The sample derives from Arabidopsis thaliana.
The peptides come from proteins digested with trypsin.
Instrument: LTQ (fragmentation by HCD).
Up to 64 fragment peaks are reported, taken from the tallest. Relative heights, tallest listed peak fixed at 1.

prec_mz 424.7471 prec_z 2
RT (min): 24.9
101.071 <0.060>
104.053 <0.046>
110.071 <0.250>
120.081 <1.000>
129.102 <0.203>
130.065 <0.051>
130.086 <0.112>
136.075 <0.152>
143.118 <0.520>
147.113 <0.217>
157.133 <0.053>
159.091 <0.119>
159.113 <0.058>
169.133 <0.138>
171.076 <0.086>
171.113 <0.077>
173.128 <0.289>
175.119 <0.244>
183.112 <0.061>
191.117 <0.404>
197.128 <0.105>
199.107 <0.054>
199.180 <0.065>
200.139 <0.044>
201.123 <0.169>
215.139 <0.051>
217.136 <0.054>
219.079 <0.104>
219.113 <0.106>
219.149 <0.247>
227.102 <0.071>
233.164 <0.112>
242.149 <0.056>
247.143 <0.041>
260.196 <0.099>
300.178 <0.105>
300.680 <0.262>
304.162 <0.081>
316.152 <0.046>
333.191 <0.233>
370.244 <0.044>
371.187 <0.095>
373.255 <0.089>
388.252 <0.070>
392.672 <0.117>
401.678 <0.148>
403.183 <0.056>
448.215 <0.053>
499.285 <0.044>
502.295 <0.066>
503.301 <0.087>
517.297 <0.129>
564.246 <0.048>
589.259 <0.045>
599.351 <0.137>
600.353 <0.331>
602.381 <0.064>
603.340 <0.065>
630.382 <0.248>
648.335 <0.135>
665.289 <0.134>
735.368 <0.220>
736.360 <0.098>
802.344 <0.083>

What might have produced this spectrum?
- AFIEQLK, 0.98

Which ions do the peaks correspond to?
Q immonium 101.071, F immonium 120.081, y1-18 129.102, y1-17 130.086, y1 147.113, a2 191.117, b2 219.113, y2 260.196, y3-18 370.244, y3 388.252, y4-18 499.285, y4 517.297, y5 630.382

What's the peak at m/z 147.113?
The m/z 147.113 peak is y1, meaning the last residue (K), charge 1+.